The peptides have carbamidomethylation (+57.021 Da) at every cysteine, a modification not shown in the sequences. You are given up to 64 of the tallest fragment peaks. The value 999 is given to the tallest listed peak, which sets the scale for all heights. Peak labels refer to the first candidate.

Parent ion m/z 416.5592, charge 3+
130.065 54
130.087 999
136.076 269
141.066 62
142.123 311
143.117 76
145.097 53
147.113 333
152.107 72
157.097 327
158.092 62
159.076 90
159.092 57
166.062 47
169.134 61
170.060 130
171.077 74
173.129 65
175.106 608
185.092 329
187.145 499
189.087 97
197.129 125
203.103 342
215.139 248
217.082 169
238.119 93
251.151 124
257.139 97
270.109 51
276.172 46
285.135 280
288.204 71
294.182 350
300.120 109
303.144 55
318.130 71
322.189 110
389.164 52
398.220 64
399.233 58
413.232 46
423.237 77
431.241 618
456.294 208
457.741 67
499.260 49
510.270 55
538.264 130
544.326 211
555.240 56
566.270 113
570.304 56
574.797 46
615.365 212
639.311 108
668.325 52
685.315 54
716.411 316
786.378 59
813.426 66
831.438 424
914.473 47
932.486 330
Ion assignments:
147.113  y1
294.182  y2
431.241  y3
544.326  y4
615.365  y5
716.411  y6
831.438  y7
932.486  y8
215.139  b2
130.087  y1-NH3
276.172  y2-H2O
413.232  y3-H2O
813.426  y7-H2O
914.473  y8-H2O
457.741  y8-H2O++
197.129  b2-H2O
187.145  a2
185.092  internal TT-H2O
189.087  internal TD-CO
203.103  internal TT
217.082  internal TD
251.151  internal IH
257.139  internal HF-CO
285.135  internal HF
300.120  internal TTD-H2O
318.130  internal TTD
322.189  internal AIH
398.220  internal IHF
423.237  internal TAIH
Leading candidate: ITTTDTAIHFK, 99%
Chemical formula: C56H90N14O18
Intensity explained: 64%
Bond coverage: 9 of 10
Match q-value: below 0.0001
Organism: Bombyx mori
Measured neutral mass: 1246.656 Da

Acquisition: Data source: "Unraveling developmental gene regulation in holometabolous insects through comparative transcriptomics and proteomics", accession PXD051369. Species of origin: Bombyx mori. Sample conditions: material: whole animal; time: pupa, day 3 post-pupation; stage: pupa. For digestion, trypsin was used. Run on Orbitrap Exploris 480, fragmented with HCD.